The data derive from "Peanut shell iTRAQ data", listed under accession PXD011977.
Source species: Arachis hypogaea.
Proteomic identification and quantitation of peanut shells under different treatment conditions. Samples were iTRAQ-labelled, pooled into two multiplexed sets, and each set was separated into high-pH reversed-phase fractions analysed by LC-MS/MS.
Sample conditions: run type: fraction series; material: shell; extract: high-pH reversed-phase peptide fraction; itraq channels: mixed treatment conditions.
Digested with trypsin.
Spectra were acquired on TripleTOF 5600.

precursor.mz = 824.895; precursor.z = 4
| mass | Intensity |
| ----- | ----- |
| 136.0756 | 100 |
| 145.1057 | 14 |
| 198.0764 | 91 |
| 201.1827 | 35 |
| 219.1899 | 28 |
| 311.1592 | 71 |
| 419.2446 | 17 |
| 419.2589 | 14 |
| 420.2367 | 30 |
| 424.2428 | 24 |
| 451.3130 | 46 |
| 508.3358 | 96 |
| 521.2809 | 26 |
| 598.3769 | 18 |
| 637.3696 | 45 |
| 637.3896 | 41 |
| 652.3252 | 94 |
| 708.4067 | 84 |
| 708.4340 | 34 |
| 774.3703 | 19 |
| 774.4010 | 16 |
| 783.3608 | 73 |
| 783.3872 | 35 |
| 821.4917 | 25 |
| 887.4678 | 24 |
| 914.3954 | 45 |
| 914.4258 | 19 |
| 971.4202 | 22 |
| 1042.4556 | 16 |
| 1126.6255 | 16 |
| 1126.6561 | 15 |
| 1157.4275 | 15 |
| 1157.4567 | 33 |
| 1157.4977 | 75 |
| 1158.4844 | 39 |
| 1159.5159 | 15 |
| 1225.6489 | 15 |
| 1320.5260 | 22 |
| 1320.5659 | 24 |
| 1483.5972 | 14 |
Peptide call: [+304.2054]-DTMMMGADYYQTESEIASFLAEGK[+304.2054]
Match confidence: firm
Chemical formula: C129[13C]14H222N32[15N]2O48S3 | Theoretical neutral mass: 3295.5548 Da | Intensity explained: 56% | Bonds covered: 16 of 23 | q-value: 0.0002 | Residues the ladder does not order: Q11-I16, A17-F19
Assigned peaks:
136.08 → Y immonium
508.34 → y2
652.33 → b3
708.41 → y4
1157.50 → b8
783.36 → b4
451.31 → y1
914.40 → b5
637.39 → y3
420.24 → b1
521.28 → b2
821.49 → y5
1320.57 → b9
971.42 → b6
1042.46 → b7
1126.66 → y8
1483.60 → b10